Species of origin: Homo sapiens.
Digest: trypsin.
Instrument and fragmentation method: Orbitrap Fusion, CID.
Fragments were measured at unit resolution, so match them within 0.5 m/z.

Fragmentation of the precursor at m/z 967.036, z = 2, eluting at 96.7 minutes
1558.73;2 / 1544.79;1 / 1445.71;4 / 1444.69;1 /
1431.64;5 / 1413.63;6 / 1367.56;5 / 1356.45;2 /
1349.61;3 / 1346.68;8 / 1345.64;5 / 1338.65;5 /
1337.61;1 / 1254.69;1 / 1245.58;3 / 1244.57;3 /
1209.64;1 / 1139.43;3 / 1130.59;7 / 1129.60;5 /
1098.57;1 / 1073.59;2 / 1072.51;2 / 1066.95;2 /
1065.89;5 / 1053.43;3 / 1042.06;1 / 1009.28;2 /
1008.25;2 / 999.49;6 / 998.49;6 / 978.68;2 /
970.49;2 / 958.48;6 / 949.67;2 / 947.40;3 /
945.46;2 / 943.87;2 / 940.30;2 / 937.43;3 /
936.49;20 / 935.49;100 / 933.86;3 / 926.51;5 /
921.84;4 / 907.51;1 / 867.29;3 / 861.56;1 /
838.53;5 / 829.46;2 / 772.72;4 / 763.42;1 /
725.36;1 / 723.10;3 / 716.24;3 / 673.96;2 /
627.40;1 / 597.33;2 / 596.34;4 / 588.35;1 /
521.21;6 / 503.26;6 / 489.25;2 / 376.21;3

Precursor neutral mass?
A neutral mass of 1932.057 Da follows from (m/z − 1.00728) × 2.

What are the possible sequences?
YLIVVTDGHPLEGYK(+229.16)
Certainty: 0.99

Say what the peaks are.
y6+ 935.49
y6+ M+1 936.49
b9+ 998.49
y2-H2O+ 521.21
y5+ 838.53
y10+ 1345.64
y8+ 1129.60
y3+ 596.34
y11++ 723.10
y1+ 376.21
y9+ 1244.57
y3+ M+1 597.33
b5+ 588.35
y4+ 725.36

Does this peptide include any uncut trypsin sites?
Count: 0.